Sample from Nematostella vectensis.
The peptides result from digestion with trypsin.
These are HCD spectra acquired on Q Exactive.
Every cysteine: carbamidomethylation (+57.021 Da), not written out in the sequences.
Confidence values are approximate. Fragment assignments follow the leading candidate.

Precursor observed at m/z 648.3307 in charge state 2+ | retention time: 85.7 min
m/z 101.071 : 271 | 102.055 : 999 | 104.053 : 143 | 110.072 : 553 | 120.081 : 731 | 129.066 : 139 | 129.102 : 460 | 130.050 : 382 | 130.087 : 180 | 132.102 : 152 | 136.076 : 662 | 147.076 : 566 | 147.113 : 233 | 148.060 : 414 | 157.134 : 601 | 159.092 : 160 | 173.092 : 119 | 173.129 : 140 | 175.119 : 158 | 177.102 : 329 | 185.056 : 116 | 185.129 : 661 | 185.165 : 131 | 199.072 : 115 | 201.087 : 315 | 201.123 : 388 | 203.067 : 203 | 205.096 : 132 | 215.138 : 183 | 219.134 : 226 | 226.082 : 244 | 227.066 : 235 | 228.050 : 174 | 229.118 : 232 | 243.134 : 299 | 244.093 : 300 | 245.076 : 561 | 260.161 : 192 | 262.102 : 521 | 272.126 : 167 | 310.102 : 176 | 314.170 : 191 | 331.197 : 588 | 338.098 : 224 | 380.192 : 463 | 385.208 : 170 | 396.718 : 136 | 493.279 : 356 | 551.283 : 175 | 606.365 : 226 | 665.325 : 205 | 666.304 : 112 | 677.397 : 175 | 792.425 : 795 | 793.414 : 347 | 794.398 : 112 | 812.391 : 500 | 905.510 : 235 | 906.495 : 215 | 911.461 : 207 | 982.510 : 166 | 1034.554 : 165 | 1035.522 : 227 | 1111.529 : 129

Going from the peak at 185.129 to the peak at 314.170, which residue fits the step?
Delta = 129.041; match: glutamate (E) (residue mass 129.043).

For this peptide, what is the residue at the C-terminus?
K = lysine.

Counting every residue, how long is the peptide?
11 residues in total.

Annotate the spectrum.
147.113 = y1, 551.283 = y4, 665.325 = y5, 812.391 = y6, 911.461 = y7, 185.129 = b2, 314.170 = b3, 385.208 = b4, 129.102 = y1-18, 130.087 = y1-17, 157.134 = a2, 272.126 = AEA internal, 101.071 = Q immonium, 102.055 = E immonium, 120.081 = F immonium

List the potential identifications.
LAEAVFNFQEK (0.90)
Apparently also in the isolation window: LEHILADIENE (2+), giving 148.060 = y1, 243.134 = b2, 262.102 = y2, 380.192 = b3, 493.279 = b4, 606.365 = b5, 677.397 = b6, 792.425 = b7, 905.510 = b8, 1034.554 = b9